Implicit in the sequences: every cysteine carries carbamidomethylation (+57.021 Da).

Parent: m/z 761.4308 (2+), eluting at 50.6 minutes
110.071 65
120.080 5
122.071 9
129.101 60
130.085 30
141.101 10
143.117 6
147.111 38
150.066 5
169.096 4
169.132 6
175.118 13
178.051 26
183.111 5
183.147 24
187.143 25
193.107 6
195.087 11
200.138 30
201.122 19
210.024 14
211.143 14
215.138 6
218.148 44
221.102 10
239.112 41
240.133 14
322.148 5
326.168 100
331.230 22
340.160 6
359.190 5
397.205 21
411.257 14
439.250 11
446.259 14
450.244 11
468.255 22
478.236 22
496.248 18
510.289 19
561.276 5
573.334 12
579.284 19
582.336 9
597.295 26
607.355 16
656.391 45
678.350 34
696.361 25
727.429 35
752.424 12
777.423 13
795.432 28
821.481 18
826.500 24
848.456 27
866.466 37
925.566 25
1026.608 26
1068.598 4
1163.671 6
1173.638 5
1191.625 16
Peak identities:
  147.111 y(1)+ +K
  218.148 y(2)+ +A
  331.230 y(3)+ +I
  446.259 y(4)+ +D
  656.391 y(6)+ +PI
  727.429 y(7)+ +A
  826.500 y(8)+ +V
  925.566 y(9)+ +V
  1026.608 y(10)+ +T
  1163.671 y(11)+ +H
  582.336 y(11)++
  359.190 b(4)+
  496.248 b(5)+ +H
  597.295 b(6)+ +T
  696.361 b(7)+ +V
  795.432 b(8)+ +V
  866.466 b(9)+ +A
  1191.625 b(12)+ +PID
  129.101 y(1)-H2O+
  130.085 y(1)-NH3+
  200.138 y(2)-H2O+
  201.122 y(2)-NH3+
  573.334 y(11)-H2O++
  240.133 b(3)-H2O+
  478.236 b(5)-H2O+
  579.284 b(6)-H2O+
  678.350 b(7)-H2O+
  777.423 b(8)-H2O+
  848.456 b(9)-H2O+
  468.255 a(5)+
  752.424 p-H2O++
  141.101 int(AP-CO)
  169.096 int(AP)
  183.147 int(PI-CO)
  187.143 int(LT-CO)
  211.143 int(PI)
  215.138 int(LT)
  221.102 int(TH-H2O)
  239.112 int(TH)
  322.148 int(THT-H2O)
  326.168 int(PID)
  340.160 int(THT)
  397.205 int(APID)
  439.250 int(PIDI)
  510.289 int(PIDIA)
  110.071 Imm-H
First choice: GSLTHTVVAPIDIAK (prob. 0.99)
Modified residues: none | Molecular formula: C68H116N18O21 | Precursor mass error: -6.0 ppm | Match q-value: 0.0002 | From protein: Large ribosomal subunit protein uL6 (rplF, P46786) | Order taken from the database: G1-T4, P10-I11

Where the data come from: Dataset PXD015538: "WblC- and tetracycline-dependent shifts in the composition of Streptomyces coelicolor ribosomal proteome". This one is from Streptomyces coelicolor A3(2). YEME cultures treated with 0.25 µg/ml tetracycline for 2 h; 70S ribosomes purified by sucrose gradient, urea denatured, reduced, alkylated, trypsin digested, C18 cleaned; nanoLC C18 100 min gradient, Q Exactive HCD, label-free quantification in MaxQuant. Conditions of this sample: strain: A3(2); material: 70S ribosome fraction; genotype: wild type; treatment: untreated. Protein cleavage by trypsin. The measurements used Q Exactive as the mass spectrometer and HCD for fragmentation.